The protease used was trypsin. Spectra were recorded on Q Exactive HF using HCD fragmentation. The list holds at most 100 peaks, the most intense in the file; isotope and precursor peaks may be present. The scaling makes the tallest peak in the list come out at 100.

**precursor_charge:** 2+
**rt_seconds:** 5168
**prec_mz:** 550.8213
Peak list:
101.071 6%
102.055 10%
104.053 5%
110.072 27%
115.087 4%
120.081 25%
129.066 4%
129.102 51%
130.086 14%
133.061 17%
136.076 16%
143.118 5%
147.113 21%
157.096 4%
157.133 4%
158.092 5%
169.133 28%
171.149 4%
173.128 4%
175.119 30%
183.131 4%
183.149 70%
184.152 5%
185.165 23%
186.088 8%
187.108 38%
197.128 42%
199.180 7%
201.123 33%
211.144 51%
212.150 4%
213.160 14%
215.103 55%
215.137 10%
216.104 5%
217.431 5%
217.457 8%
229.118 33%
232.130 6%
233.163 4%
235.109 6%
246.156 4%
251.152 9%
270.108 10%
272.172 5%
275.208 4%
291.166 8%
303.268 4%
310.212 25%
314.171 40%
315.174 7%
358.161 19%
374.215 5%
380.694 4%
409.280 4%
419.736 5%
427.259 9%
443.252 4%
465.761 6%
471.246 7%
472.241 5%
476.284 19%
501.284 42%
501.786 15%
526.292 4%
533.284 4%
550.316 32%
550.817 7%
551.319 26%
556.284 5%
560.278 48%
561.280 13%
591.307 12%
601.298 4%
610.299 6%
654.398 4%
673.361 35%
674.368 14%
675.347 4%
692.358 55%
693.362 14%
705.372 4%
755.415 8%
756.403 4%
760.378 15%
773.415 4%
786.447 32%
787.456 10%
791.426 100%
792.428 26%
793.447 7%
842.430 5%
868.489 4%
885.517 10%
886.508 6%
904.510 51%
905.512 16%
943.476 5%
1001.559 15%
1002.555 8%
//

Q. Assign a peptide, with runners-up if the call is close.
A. VPIVTDSTLR, very strong, 99%

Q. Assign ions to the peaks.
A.
y1-NH3	158.092
a2	169.133
y1	175.119
b2	197.128
b3	310.212
b4	409.280
y4	476.284
y9^2+	501.284
y9^2+ 13C	501.786
parent^2+	550.817
y5	591.307
y6	692.358
y6 13C	693.362
y7-H2O	773.415
y7	791.426
y7 13C	792.428
y8	904.510
y8 13C	905.512
y9	1001.559
y9 13C	1002.555

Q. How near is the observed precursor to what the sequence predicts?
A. Error in ppm: +3.9 (calculated m/z 550.8191).